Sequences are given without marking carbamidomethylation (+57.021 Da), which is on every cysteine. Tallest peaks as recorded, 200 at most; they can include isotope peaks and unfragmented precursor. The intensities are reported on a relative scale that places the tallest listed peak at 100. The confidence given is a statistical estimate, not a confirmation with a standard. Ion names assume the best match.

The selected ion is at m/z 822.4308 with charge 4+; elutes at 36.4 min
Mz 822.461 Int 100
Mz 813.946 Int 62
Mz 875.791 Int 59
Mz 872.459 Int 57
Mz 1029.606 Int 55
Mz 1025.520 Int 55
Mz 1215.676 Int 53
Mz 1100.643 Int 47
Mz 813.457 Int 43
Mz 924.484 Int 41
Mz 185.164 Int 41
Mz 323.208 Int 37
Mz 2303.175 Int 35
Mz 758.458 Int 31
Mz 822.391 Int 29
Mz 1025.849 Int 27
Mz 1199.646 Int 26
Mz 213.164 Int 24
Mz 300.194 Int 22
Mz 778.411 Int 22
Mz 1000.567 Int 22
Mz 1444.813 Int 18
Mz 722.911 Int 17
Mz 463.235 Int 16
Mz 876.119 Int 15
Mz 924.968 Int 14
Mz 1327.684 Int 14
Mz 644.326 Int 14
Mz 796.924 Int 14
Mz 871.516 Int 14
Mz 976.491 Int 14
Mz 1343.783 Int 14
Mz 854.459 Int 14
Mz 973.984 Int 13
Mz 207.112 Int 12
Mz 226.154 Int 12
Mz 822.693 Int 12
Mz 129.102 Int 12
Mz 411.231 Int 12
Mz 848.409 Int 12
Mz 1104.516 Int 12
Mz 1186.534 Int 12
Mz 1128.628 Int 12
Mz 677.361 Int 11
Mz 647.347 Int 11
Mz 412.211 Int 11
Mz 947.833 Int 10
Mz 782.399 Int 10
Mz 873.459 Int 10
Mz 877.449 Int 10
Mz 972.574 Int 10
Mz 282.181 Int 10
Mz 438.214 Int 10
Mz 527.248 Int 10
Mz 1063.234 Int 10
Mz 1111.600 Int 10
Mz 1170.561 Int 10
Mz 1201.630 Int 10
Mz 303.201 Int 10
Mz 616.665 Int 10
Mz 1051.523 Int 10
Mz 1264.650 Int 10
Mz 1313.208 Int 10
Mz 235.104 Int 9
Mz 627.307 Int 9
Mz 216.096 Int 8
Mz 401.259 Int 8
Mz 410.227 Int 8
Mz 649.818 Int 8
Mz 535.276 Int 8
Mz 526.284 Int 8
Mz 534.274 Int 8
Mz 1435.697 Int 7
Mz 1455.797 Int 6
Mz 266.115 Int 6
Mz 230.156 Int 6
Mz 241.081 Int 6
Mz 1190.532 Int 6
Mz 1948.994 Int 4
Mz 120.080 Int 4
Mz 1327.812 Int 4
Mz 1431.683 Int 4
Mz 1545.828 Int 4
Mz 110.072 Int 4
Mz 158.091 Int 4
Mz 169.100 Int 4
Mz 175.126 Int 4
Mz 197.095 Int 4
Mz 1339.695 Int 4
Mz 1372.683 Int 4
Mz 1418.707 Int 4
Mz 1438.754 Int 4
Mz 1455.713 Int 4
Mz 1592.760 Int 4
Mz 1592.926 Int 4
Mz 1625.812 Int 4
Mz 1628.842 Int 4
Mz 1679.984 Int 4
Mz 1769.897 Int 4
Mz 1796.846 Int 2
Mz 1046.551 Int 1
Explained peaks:
mz,ion
303.20,y3+ +GVK
463.24,y4+ +C
534.27,y5+ +A
647.35,y6+ +I
872.46,y8+ +PQ
1000.57,y9+ +K
1128.63,y10+ +Q
1199.65,y11+ +A
1455.80,y13+ +QQ
796.92,y14++ +H
924.48,y17++ +PAS
616.67,y17+++
1948.99,y18+ +T
2303.18,y22+
1264.65,y24++ +PK
1313.21,y25++ +P
875.79,y25+++
1025.52,y29+++
1063.23,y30+++ +L
213.16,b2+ +VL
300.19,b3+ +S
129.10,y1-H2O+
1111.60,y10-NH3+
1438.75,y13-NH3+
282.18,b3-H2O+
185.16,a2+
323.21,internal-PPK
110.07,immonium H
120.08,immonium F
873.46,y8+ isotope
876.12,y25+++ isotope
1025.85,y29+++ isotope
Potential peptides:
1. VLSFTNPPKPDAATPASHQQAQKPQIACGVK	0.99
Modifications: only the fixed ones
Molecular formula: C144H232N42O44S
Calculated mass: 3285.6928 Da
Mass error: +0.4 ppm
Intensity explained: 40%
Bonds covered: 18 of 30
Observed mass: 3285.694 Da
Residues whose order the peaks leave open: F4-N6, P8-K9, P10-A13, P15-S17, P24-Q25, G29-K31

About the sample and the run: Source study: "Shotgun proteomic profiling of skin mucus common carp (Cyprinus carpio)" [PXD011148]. The sample was sourced from Cyprinus carpio. Sample conditions: material: skin mucus; treatment: Ichthyophthirius multifiliis exposure by cohabitation; time: 9 days post-exposure; group: exposed 9 days. Protease for the digest: trypsin. Run on TripleTOF 5600.